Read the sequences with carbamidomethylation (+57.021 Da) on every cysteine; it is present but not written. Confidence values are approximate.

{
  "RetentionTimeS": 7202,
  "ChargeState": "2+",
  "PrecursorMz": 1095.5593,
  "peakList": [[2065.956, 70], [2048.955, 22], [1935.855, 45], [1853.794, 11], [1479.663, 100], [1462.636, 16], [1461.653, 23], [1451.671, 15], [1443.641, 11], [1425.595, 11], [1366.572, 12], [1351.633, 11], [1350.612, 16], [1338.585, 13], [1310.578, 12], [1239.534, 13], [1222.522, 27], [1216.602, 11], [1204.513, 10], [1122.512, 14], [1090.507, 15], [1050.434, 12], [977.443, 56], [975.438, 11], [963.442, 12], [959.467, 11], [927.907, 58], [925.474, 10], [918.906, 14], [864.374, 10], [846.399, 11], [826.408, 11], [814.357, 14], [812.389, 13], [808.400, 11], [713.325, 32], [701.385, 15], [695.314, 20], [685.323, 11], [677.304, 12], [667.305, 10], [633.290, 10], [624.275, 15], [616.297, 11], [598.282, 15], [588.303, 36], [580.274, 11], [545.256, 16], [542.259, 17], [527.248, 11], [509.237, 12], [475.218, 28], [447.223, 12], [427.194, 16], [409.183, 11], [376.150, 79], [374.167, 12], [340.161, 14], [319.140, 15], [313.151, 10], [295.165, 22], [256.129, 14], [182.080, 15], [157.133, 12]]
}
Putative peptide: FNGILATEGAEVLEAKDWGK[Acetyl]
Chance of being right: 25%
Alternatives: none close
Precursor neutral mass: 2189.104 Da
Peak assignments:
* 319.14 = b3
* 1216.60 = y10

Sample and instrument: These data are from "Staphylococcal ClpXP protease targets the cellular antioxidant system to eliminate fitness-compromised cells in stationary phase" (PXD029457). The sample was taken from Staphylococcus aureus. Peptides were generated by digestion with trypsin. Data acquired on Orbitrap Fusion Lumos.